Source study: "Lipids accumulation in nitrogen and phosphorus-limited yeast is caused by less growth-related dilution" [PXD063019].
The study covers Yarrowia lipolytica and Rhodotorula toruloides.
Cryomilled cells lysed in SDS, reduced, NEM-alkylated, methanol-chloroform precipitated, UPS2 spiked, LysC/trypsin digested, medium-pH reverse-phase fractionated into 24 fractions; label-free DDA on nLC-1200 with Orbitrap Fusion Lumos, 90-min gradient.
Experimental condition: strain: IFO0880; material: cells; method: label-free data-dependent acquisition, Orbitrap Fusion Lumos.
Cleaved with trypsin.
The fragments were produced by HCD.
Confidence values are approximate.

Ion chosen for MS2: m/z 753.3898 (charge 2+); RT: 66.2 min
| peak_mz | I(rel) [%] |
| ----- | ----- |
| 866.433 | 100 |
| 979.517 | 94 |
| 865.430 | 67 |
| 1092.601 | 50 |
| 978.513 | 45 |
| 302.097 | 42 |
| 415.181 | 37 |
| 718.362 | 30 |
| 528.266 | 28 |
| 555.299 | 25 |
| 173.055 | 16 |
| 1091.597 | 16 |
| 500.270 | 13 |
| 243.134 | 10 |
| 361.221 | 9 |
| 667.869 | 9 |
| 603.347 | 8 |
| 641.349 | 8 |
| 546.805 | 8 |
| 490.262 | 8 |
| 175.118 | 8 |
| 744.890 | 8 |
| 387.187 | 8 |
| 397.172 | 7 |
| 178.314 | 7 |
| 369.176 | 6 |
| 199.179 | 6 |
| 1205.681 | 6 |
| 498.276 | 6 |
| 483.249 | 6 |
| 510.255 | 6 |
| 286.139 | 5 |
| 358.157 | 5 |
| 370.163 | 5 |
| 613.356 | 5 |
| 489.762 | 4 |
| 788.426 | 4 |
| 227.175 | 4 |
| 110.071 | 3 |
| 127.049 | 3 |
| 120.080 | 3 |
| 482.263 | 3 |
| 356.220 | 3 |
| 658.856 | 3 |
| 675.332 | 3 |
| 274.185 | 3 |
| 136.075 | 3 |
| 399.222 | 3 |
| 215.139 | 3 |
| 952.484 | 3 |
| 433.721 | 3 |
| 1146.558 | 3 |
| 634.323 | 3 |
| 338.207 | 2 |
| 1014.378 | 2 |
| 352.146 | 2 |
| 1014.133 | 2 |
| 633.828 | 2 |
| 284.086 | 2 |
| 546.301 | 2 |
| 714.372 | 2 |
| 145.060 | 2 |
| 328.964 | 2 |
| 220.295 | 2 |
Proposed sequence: GDELLIFYGHSVR
Reliability: 99%
Molecular formula: C69H104N18O20
Calculated mass: 1504.7674 Da
Explained intensity: 54%
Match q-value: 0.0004
Matched peaks: 175.118 is y1; 274.185 is y2; 361.221 is y3; 498.276 is y4; 555.299 is y5; 718.362 is y6; 865.430 is y7; 978.513 is y8; 489.762 is y8²⁺; 1091.597 is y9; 546.301 is y9²⁺; 173.055 is b2; 302.097 is b3; 415.181 is b4; 528.266 is b5; 641.349 is b6; 658.856 is y11-NH3²⁺; 284.086 is b3-H2O; 397.172 is b4-H2O; 510.255 is b5-H2O; 145.060 is a2; 387.187 is a4; 500.270 is a5; 613.356 is a6; 199.179 is int LL-CO; 215.139 is int EL-CO; 227.175 is int LL; 243.134 is int EL; 338.207 is int ELL-H2O; 356.220 is int ELL; 110.071 is immonium H; 120.080 is immonium F; 136.075 is immonium Y